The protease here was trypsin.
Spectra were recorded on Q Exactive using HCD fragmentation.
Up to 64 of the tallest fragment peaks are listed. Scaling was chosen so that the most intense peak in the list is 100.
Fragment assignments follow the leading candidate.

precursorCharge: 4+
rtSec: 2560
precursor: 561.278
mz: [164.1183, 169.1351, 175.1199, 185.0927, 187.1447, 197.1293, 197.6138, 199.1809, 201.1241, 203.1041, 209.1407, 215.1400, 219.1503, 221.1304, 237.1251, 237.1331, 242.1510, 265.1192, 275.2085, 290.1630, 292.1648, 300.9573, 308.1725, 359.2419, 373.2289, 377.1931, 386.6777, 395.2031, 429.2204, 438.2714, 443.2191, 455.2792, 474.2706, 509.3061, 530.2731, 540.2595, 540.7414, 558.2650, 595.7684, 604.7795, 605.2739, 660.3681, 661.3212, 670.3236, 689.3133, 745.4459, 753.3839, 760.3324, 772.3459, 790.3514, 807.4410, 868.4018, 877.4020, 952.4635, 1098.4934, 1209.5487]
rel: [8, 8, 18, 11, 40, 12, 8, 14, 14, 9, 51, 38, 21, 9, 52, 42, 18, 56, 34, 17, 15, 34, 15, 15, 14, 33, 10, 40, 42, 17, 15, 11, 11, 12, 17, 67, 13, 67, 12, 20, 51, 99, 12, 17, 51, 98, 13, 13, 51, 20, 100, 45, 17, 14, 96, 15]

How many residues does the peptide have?
19 residues in total.

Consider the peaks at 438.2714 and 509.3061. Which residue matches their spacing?
The two peaks differ by 71.0347; this matches alanine (A), residue mass 71.0371.

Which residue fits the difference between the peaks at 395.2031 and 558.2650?
The gap amounts to 163.0619; the matching residue is tyrosine (Y) at residue mass 163.0633.

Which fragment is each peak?
y2+ +KK: 275.2085
y3+ +Y: 438.2714
y4+ +A: 509.3061
y6+ +ED: 753.3839
y6++: 377.1931
y7+ +D: 868.4018
y9+ +TE: 1098.4934
y11++ +LQ: 670.3236
b2+ +HV: 237.1331
b3+ +A: 308.1725
b4+ +S: 395.2031
b5+ +Y: 558.2650
b6+ +M: 689.3133
b7+ +T: 790.3514
y9-H2O++: 540.7414
y10-NH3+: 1209.5487
y10-H2O++: 604.7795
y10-NH3++: 605.2739
y11-H2O++: 661.3212
b3-H2O+: 290.1630
b5-H2O+: 540.2595
b7-H2O+: 772.3459
b7-H2O++: 386.6777
b8-H2O++: 443.2191
a2+: 209.1407
a5+: 530.2731
int TL-CO: 187.1447
int TL-H2O: 197.1293
int TL: 215.1400
int LQ: 242.1510
int YK: 292.1648

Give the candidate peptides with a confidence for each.
HVASYMTLLQTEDEDAYKK
ID confidence: 0.99